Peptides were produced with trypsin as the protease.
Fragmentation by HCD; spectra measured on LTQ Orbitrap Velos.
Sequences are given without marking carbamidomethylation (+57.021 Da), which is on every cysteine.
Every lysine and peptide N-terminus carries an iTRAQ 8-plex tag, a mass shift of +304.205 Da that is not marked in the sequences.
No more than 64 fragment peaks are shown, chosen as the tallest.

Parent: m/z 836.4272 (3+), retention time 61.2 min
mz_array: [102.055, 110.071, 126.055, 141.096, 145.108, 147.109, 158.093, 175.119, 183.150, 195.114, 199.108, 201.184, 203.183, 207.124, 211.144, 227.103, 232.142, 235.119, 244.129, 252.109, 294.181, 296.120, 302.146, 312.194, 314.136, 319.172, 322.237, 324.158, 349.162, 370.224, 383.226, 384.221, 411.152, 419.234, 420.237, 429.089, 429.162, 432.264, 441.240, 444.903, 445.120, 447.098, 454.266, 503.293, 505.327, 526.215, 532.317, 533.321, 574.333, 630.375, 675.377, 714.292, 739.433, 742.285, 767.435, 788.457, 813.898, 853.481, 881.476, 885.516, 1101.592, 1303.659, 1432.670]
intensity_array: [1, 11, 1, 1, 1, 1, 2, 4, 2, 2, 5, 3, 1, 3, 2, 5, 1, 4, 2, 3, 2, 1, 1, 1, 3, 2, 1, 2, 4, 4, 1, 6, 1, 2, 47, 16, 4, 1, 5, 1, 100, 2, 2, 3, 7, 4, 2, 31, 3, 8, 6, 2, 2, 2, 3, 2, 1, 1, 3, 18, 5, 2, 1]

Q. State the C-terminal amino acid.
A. R (arginine).

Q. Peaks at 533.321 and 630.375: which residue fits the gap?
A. A gap of 97.054 fits proline (P), residue mass 97.053.

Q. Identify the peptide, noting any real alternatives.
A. DLPHNPPESDSEPLTAALSGR, high

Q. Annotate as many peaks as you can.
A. 102.055 imm E, 110.071 imm H, 158.093 y(1)-NH3, 175.119 y(1), 183.150 LP-CO internal, 195.114 PP internal, 199.108 PE-CO internal, 207.124 PH-CO internal, 211.144 LP internal, 227.103 PE internal, 232.142 y(2), 235.119 PH internal, 244.129 TAA internal, 252.109 HN internal, 294.181 PLT-H2O internal, 296.120 PES-H2O internal, 302.146 y(3)-NH3, 312.194 PLT internal, 314.136 PES internal, 319.172 y(3), 324.158 PPE internal, 349.162 PHN internal, 383.226 PLTA internal, 384.221 b(4)^2, 420.237 b(1), 429.162 PESD internal, 432.264 y(4), 441.240 b(5)^2, 454.266 PLTAA internal, 503.293 y(5), 505.327 a(2), 526.215 PPESD internal, 533.321 b(2), 574.333 y(6), 630.375 b(3), 675.377 y(7), 739.433 a(4), 767.435 b(4), 788.457 y(8), 813.898 y(16)^2, 853.481 a(5), 881.476 b(5), 885.516 y(9), 1101.592 y(11), 1303.659 y(13), 1432.670 y(14)

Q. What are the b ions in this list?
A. b1, b2, b3, b4 and b5.